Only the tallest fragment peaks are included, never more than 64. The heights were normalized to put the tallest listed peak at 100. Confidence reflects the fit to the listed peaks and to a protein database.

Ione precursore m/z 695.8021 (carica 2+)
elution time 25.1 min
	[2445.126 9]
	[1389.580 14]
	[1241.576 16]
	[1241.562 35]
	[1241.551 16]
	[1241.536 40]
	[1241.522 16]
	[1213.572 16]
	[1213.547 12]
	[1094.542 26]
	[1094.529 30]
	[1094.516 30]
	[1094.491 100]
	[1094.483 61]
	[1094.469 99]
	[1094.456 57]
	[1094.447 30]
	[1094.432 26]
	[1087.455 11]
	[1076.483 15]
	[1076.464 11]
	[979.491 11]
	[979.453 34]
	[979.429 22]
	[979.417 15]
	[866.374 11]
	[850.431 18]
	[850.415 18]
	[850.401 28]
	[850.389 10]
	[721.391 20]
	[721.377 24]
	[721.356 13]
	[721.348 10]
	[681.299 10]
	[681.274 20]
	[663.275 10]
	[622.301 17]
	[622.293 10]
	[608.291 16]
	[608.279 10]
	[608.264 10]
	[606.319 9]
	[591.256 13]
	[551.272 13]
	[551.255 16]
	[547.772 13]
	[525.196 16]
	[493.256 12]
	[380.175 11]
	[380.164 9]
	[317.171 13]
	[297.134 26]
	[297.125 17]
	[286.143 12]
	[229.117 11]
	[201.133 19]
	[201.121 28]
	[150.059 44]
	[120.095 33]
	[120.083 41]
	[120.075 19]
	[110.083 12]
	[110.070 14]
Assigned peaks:
- 1094.469: b10
- 150.059: y1
- 1241.536: b11
- 201.121: a2
- 850.401: b8
- 297.125: y2
- 551.255: b5
- 110.070: immonium H
- 721.356: b7
- 1213.547: a11
- 229.117: b2
- 1087.455: y9-H2O
- 1076.464: b10-H2O
- 608.279: b6
- 380.164: internal GQHG
Suggested sequence: DLGQHGLEEDFM
Match probability: 0.99
Mods: none | Theoretical neutral mass: 1389.5871 Da | Share of listed intensity explained: 26% | Backbone bonds with an ion: 7 of 11 | Protein's organism: Homo sapiens | Order taken from the database: D1-L2, G3-H5, E9-D10

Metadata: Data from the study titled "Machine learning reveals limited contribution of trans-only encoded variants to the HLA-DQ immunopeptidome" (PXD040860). Sample organism: Homo sapiens. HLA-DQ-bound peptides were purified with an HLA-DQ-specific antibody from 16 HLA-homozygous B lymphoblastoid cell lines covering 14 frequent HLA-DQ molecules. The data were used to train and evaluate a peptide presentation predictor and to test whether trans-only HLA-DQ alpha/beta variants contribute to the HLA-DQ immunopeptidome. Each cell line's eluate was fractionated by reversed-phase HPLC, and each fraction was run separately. Recorded for this sample: run type: fraction series; strain: IHW09093; material: HLA-homozygous B lymphoblastoid cells; medium: RPMI with 15% fetal bovine serum and sodium pyruvate; extract: HLA-DQ-bound peptides (SPVL3 antibody affinity eluate); fraction: RP-HPLC fraction 23. Note that the peptides were measured with no protease digestion. Recorded on TripleTOF 5600.